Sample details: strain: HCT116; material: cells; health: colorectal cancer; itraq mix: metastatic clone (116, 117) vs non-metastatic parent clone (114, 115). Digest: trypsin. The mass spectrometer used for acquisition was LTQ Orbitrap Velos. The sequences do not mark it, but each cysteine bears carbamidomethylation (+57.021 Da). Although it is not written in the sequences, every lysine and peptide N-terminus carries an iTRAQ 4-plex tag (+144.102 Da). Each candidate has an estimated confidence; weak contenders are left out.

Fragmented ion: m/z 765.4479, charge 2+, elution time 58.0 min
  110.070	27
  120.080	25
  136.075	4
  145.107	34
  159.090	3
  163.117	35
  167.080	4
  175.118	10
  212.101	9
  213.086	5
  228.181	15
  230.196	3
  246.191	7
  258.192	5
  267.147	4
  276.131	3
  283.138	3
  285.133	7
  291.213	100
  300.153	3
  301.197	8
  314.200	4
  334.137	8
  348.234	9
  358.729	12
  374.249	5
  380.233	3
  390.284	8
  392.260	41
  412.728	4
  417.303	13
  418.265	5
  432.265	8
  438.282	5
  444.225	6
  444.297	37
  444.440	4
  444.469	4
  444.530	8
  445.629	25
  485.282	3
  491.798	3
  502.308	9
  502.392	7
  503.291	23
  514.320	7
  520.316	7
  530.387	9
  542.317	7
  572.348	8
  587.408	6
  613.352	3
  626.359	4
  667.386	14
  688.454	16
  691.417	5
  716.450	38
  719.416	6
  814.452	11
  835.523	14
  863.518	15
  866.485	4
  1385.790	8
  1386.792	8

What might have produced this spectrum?
KLGEFFQTK
Match confidence: 99%
Next best: none close

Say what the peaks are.
Imm-F = 120.080, intact tag = 145.107, int(FQ) = 276.131, y1 = 291.213, int(LGE) = 300.153, int(GEF) = 334.137, b4 2+ = 358.729, y2-H2O = 374.249, y2 = 392.260, b1 = 417.303, b5 2+ = 432.265, y3-H2O = 502.308, a2 = 502.392, y3-NH3 = 503.291, y3 = 520.316, b2 = 530.387, b3 = 587.408, y4 = 667.386, a4 = 688.454, b4 = 716.450, y5 = 814.452, a5 = 835.523, b5 = 863.518

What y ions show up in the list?
y1, y2, y3, y4 and y5.

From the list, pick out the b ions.
b1, b2, b3, b4 and b5.

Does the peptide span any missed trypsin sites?
The missed-cleavage count is 1, with no cut after K1.